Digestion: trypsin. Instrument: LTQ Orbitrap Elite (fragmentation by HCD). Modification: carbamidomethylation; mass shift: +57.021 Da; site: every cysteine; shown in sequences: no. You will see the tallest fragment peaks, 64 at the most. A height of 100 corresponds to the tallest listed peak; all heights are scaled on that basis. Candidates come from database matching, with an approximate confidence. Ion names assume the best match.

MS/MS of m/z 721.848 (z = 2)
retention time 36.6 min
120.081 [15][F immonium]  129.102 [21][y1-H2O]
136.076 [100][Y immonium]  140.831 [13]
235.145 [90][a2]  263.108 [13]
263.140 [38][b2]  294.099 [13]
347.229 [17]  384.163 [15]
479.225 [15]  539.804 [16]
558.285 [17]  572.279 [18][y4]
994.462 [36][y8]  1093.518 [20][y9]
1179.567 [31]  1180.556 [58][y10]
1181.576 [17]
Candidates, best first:
#1 YVSVGTTYYFN[Deamidated]K, moderate
Observed mass: 1441.681 Da